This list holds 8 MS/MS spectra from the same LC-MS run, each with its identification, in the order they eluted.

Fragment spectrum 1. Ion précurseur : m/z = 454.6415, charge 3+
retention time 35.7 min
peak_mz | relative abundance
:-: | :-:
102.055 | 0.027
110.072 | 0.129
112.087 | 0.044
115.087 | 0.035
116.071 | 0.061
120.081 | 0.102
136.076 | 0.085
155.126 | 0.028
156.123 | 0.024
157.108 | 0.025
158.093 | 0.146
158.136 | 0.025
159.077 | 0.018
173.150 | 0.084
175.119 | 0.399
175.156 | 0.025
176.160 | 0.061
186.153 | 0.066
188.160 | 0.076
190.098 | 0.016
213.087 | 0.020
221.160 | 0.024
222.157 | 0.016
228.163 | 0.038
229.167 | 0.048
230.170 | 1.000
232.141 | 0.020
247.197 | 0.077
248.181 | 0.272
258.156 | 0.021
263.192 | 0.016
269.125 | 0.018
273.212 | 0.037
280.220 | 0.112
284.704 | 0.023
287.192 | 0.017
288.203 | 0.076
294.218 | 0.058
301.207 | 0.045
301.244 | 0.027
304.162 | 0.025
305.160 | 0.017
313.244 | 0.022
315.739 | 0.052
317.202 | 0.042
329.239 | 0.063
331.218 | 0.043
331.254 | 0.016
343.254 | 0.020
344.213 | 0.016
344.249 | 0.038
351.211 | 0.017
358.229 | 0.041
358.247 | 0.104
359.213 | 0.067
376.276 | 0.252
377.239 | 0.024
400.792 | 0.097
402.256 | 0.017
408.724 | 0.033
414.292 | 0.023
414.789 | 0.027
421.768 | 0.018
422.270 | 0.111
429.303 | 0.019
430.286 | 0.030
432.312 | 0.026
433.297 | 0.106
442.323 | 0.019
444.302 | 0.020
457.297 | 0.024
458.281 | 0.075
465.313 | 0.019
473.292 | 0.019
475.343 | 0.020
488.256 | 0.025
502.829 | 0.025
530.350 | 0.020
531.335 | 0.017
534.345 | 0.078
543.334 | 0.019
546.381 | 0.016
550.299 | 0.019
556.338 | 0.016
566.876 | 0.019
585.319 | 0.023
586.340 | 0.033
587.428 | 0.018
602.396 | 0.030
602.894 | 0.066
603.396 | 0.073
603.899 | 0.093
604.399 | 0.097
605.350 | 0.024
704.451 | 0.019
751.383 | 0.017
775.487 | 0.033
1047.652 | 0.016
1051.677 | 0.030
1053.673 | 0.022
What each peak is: 230.170 is whole tag | 294.218 is b1 2+ | 344.213 is y5-NH3 2+ | 358.247 is b3 2+ | 376.276 is y1 | 414.789 is b4 2+ | 433.297 is y2 | 465.313 is b5 2+ | 534.345 is y3 | 587.428 is b1 | 704.451 is y5 | 775.487 is y6
Peptide call: [TMT6plex]-K[TMT6plex]AGITGK[TMT6plex]
Assignment confidence: highly likely

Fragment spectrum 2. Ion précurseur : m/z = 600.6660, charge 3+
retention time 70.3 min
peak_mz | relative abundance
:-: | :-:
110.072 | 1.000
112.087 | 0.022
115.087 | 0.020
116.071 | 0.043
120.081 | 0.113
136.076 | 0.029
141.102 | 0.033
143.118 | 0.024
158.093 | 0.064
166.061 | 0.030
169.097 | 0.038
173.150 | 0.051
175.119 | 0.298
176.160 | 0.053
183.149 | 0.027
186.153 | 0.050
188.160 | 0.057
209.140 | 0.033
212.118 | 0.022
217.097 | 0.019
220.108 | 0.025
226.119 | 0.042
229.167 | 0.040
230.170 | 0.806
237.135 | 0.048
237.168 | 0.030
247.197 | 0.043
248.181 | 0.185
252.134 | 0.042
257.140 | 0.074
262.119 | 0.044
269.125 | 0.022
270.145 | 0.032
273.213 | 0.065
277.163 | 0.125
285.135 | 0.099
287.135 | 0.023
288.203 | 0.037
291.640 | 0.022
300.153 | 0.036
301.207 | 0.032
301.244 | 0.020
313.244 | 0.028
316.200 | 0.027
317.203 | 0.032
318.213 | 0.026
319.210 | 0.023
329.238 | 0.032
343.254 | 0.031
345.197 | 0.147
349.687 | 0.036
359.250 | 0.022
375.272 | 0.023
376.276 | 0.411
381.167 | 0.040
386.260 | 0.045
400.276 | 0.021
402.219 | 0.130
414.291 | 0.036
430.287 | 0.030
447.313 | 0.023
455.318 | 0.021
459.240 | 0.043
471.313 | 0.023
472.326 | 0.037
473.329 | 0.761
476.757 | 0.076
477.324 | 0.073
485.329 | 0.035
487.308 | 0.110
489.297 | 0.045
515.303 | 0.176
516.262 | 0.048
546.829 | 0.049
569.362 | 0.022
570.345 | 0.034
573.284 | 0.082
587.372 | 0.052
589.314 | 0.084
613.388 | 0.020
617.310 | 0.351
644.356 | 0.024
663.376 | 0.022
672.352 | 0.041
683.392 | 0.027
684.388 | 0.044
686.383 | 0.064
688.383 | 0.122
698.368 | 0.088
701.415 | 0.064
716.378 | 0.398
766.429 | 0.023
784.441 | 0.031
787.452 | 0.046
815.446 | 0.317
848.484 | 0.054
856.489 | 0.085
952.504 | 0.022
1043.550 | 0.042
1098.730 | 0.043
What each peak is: 110.072 is Imm-H | 120.081 is Imm-F | 209.140 is int. VH-CO | 230.170 is whole tag | 237.135 is int. VH | 237.168 is y2 2+ | 257.140 is int. HF-CO | 262.119 is int. FN | 285.135 is int. HF | 317.203 is a1 | 345.197 is b1 | 359.250 is y1-NH3 | 376.276 is y1 | 455.318 is y2-H2O | 459.240 is b2 | 473.329 is y2 | 476.757 is b7 2+ | 516.262 is b3 | 569.362 is y3-H2O | 570.345 is y3-NH3 | 587.372 is y3 | 589.314 is a4 | 617.310 is b4 | 684.388 is y4-NH3 | 688.383 is a5 | 698.368 is b5-H2O | 701.415 is y4 | 716.378 is b5 | 787.452 is a6 | 815.446 is b6 | 848.484 is y5 | 952.504 is b7
Peptide call: [TMT6plex]-DNGTVVHFNNPK[TMT6plex]
Assignment confidence: almost certain

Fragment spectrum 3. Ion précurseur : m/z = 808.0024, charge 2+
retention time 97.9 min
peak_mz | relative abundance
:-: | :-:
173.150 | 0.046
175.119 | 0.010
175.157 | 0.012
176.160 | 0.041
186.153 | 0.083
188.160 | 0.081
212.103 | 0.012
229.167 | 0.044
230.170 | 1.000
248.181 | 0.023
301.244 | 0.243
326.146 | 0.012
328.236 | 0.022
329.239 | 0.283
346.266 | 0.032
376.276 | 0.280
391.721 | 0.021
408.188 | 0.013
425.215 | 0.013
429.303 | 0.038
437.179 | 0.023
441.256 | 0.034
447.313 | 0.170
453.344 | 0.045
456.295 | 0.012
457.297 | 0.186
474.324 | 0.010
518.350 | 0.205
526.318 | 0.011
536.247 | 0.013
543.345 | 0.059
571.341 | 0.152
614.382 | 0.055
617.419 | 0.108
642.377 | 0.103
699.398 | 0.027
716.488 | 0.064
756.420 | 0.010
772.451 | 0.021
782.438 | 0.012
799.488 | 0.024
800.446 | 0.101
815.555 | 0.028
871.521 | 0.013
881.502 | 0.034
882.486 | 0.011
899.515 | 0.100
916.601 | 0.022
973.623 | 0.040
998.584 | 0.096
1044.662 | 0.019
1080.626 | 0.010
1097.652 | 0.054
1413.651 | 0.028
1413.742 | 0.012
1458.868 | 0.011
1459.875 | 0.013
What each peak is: 230.170 is whole tag | 301.244 is a1 | 329.239 is b1 | 376.276 is y1 | 429.303 is a2 | 447.313 is y2 | 457.297 is b2 | 518.350 is y3 | 543.345 is a3 | 571.341 is b3 | 614.382 is a4 | 617.419 is y4 | 642.377 is b4 | 699.398 is b5 | 716.488 is y5 | 772.451 is a6 | 782.438 is b6-H2O | 799.488 is parent-NH3 2+ | 800.446 is b6 | 815.555 is y6 | 871.521 is a7 | 881.502 is b7-H2O | 882.486 is b7-NH3 | 899.515 is b7 | 916.601 is y7 | 973.623 is y8 | 998.584 is b8 | 1044.662 is y9 | 1080.626 is b9-NH3 | 1097.652 is b9
Peptide call: [TMT6plex]-VQNAGTVVVAAK[TMT6plex]
Assignment confidence: almost certain

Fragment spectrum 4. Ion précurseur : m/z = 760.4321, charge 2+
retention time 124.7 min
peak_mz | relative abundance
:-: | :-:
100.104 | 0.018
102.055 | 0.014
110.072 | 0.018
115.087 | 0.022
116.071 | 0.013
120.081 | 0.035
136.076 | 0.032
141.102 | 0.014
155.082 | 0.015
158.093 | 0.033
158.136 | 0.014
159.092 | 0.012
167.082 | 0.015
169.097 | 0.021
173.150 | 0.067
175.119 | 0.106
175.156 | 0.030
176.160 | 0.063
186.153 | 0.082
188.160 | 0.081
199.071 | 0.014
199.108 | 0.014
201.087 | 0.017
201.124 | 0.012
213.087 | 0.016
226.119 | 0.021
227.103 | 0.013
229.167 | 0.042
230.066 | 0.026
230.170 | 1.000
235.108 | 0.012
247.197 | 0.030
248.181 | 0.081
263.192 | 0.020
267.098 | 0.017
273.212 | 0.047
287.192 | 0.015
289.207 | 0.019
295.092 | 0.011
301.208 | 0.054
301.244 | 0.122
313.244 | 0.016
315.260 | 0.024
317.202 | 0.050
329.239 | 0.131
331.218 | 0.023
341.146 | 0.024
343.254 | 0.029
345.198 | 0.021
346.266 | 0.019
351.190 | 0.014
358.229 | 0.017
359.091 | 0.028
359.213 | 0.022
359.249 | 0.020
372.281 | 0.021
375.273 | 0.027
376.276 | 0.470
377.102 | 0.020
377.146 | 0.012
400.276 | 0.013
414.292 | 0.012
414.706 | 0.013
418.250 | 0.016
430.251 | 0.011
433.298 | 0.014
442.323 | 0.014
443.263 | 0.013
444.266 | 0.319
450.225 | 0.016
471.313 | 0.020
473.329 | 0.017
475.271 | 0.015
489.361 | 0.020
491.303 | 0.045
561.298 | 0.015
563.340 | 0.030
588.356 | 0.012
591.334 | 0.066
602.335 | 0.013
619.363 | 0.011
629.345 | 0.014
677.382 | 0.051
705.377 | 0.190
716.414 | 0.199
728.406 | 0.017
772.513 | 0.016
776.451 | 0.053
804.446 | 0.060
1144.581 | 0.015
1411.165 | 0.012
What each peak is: 120.081 is Imm-F | 230.170 is whole tag | 301.244 is a1 | 329.239 is b1 | 341.146 is int. PQD | 359.249 is y1-NH3 | 376.276 is y1 | 377.146 is int. DFN | 444.266 is b2 | 491.303 is y2 | 563.340 is a3 | 591.334 is b3 | 602.335 is y3-NH3 | 619.363 is y3 | 677.382 is a4 | 705.377 is b4 | 716.414 is y4 | 776.451 is a5 | 804.446 is b5 | 1144.581 is b8
Peptide call: [TMT6plex]-VDFNVPQDK[TMT6plex]
Assignment confidence: almost certain

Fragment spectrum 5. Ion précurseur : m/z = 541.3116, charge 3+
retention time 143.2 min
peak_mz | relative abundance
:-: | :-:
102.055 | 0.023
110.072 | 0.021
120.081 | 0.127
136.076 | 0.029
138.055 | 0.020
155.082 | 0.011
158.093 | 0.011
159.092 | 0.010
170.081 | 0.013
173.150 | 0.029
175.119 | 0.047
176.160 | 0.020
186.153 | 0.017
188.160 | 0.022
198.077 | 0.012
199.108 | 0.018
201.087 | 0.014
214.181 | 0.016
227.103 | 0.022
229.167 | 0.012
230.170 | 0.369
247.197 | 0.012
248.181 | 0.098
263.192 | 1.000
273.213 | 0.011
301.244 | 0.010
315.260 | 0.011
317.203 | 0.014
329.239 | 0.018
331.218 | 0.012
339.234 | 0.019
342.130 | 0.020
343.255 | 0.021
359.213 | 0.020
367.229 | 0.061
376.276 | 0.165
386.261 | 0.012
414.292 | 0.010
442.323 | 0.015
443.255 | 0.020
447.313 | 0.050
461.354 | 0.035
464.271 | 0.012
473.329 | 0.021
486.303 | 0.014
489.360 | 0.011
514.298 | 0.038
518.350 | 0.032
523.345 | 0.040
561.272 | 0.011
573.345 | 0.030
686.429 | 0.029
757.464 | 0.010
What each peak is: 102.055 is Imm-E | 230.170 is whole tag | 331.218 is a1 | 359.213 is b1 | 376.276 is y1 | 447.313 is y2 | 518.350 is y3 | 573.345 is b3 | 686.429 is b4 | 757.464 is b5
Peptide call: [TMT6plex]-ETLLAEAM[Oxidation]AAK[TMT6plex]
Assignment confidence: highly likely

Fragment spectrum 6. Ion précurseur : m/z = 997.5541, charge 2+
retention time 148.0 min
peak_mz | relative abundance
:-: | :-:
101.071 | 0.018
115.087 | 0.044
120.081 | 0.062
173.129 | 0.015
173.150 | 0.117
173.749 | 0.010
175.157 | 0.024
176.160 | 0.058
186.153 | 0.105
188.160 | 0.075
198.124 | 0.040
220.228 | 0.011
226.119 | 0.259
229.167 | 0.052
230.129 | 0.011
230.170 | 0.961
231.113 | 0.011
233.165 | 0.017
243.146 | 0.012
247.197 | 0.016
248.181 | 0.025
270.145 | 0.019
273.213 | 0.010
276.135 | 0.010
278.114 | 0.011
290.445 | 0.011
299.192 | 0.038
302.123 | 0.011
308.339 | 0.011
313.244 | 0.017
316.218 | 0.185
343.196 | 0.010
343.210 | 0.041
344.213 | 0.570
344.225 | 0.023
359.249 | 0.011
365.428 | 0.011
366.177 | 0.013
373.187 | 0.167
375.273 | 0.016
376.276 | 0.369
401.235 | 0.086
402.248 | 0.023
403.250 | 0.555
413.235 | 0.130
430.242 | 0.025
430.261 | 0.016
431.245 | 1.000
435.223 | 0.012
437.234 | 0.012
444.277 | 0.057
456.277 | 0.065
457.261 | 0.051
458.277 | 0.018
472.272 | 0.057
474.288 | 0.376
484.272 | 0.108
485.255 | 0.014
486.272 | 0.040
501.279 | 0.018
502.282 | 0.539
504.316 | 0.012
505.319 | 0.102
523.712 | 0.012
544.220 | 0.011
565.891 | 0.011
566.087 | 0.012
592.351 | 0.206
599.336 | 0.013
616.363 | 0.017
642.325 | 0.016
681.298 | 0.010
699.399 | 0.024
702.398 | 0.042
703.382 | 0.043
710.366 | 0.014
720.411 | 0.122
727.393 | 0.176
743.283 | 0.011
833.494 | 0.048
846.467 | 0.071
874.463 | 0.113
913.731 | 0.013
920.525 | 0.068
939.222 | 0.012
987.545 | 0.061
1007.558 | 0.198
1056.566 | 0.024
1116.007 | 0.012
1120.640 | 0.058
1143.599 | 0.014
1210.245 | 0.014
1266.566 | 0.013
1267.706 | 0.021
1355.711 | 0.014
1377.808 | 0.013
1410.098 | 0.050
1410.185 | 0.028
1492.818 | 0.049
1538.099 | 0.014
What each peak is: 101.071 is Imm-Q | 120.081 is Imm-F | 198.124 is int. PQ-CO | 226.119 is int. PQ | 230.170 is whole tag | 276.135 is int. QF | 316.218 is a1 | 344.213 is b1 | 359.249 is y1-NH3 | 373.187 is int. PQF | 376.276 is y1 | 403.250 is a2 | 413.235 is b2-H2O | 431.245 is b2 | 435.223 is int. FISS | 474.288 is a3 | 484.272 is b3-H2O | 485.255 is b3-NH3 | 486.272 is int. PQFI | 502.282 is b3 | 505.319 is y2 | 592.351 is y3 | 599.336 is b4 | 699.399 is a5 | 702.398 is y4-H2O | 703.382 is y4-NH3 | 710.366 is b5-NH3 | 720.411 is y4 | 727.393 is b5 | 833.494 is y5 | 846.467 is a6 | 874.463 is b6 | 920.525 is y6 | 987.545 is b7 | 1007.558 is y7 | 1056.566 is b8-H2O | 1120.640 is y8 | 1143.599 is b9-H2O | 1267.706 is y9 | 1492.818 is y11
Peptide call: [TMT6plex]-NSAPQFISSIQSEK[TMT6plex]
Assignment confidence: almost certain

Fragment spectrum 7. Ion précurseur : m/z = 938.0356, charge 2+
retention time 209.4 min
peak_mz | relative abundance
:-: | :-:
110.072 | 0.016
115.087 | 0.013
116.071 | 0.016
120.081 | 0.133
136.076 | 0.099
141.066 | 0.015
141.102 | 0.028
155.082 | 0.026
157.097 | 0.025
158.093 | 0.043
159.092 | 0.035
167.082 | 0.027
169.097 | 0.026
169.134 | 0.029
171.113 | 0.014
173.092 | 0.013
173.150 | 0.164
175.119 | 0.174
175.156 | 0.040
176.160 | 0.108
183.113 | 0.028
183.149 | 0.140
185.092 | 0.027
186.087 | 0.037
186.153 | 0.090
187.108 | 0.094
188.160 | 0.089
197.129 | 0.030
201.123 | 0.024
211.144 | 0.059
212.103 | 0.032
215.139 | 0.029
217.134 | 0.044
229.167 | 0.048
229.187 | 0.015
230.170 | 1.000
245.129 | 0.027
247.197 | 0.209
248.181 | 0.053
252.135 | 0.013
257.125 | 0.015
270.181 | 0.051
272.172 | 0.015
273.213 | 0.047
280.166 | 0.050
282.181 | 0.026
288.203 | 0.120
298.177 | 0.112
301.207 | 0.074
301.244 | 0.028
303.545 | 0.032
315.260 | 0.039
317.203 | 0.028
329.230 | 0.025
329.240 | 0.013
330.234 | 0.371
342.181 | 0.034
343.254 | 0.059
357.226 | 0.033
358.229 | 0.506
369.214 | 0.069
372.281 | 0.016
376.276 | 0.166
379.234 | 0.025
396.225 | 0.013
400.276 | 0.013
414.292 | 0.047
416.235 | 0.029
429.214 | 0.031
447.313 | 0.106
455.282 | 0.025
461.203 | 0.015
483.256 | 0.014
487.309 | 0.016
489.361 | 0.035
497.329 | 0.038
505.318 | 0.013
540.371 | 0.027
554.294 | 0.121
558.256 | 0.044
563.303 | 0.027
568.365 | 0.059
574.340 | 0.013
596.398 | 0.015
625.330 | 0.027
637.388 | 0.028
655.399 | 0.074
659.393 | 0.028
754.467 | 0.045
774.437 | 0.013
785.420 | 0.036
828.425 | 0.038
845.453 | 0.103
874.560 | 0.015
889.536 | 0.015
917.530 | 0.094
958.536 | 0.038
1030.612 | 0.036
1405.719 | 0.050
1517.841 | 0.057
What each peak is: 120.081 is Imm-F | 136.076 is Imm-Y | 158.093 is y1-NH3 | 175.119 is y1 | 230.170 is whole tag | 280.166 is int. PIS-H2O | 288.203 is y2 | 298.177 is int. PIS | 330.234 is a1 | 342.181 is int. PPF | 358.229 is b1 | 429.214 is int. PPFS | 455.282 is b2 | 461.203 is int. PFSE | 540.371 is a3 | 558.256 is int. PPFSE | 568.365 is b3 | 637.388 is b4-H2O | 655.399 is b4 | 754.467 is b5 | 828.425 is y7-NH3 | 845.453 is y7 | 889.536 is a6 | 917.530 is b6 | 958.536 is y8 | 1030.612 is b7 | 1517.841 is y13
Peptide call: [TMT6plex]-QPISVYIPPFSEIR
Assignment confidence: almost certain

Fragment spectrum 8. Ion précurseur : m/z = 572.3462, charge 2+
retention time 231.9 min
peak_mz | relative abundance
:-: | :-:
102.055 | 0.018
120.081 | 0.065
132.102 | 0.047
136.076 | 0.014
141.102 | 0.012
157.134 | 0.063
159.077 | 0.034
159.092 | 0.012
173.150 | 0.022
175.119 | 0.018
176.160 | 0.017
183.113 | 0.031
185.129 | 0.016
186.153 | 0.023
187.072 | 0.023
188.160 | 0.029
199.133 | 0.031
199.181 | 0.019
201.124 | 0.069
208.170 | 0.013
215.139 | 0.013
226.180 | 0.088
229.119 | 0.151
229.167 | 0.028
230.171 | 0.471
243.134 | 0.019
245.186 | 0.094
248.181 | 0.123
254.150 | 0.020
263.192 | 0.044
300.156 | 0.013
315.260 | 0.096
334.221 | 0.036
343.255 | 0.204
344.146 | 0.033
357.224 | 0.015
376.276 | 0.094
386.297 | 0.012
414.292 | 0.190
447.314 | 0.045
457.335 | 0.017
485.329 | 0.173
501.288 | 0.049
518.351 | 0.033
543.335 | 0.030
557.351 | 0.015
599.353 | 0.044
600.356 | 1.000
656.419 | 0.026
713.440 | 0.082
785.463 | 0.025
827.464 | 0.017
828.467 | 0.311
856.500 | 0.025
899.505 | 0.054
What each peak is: 132.102 is y1 | 157.134 is int. AL-CO | 159.077 is int. AD-CO | 185.129 is int. AL | 187.072 is int. AD | 201.124 is int. DI-CO | 229.119 is int. DI | 230.171 is whole tag | 245.186 is y2 | 300.156 is int. ADI | 315.260 is a1 | 343.255 is b1 | 344.146 is int. DID | 386.297 is a2 | 414.292 is b2 | 457.335 is a3 | 485.329 is b3 | 600.356 is b4 | 713.440 is b5 | 828.467 is b6 | 899.505 is b7
Peptide call: [TMT6plex]-IAADIDALL
Assignment confidence: almost certain

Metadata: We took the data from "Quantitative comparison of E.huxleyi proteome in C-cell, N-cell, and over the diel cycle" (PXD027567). The sample material stems from Emiliania huxleyi. Proteins were proteolysed with trypsin. The spectra come from Q Exactive HF, and fragmentation was by HCD.